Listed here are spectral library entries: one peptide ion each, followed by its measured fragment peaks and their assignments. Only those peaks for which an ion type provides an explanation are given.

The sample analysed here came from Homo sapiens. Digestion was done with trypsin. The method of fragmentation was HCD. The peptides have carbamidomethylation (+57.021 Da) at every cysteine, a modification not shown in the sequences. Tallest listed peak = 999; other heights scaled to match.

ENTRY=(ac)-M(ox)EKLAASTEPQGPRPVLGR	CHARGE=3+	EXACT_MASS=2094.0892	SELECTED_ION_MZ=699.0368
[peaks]
102.055[52] (E immonium)
159.076[14] (int AS)
175.119[74] (y1)
190.053[270] (b1)
226.118[19] (int PQ)
227.101[15] (int EP)
232.141[18] (y2)
240.134[311] (int EK-H2O)
255.096[19] (b2-CH4SO)
258.144[142] (int EK)
319.097[18] (b2)
371.228[22] (int EKL)
383.192[31] (b3-CH4SO)
447.190[20] (b3)
496.275[143] (b4-CH4SO)
530.306[64] (y10-NH3++)
538.820[320] (y10++)
541.346[26] (y5)
542.261[26] (b4-H2O)
560.274[103] (b4)
567.311[29] (b5-CH4SO)
653.859[81] (y12++)
677.702[93] (prec-CH4SO+++)
697.380[347] (y13++)
732.898[488] (y14++)
768.417[999] (y15++)
816.444[22] (y16-NH3++)
824.959[673] (y16++)
889.001[62] (y17++)
953.527[90] (y18++)
1059.595[24] (y10-NH3)
ID confidence: near certain, 99%

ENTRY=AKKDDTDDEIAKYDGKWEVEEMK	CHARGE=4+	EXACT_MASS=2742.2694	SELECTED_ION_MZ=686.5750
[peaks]
200.140[577] (b2)
260.144[101] (y2-H2O)
278.153[783] (y2)
358.162[126] (int DEI)
389.186[147] (y3-H2O)
407.193[183] (y3)
536.243[206] (y4)
538.274[226] (y13+++)
635.313[520] (y5)
641.335[152] (b6-H2O)
764.357[999] (y6)
889.395[209] (b8)
950.423[999] (y7)
990.454[160] (b17++)
1018.438[722] (b9)
1131.522[202] (b10)
1135.556[182] (y9)
1413.631[163] (y11)
ID confidence: near certain, 99%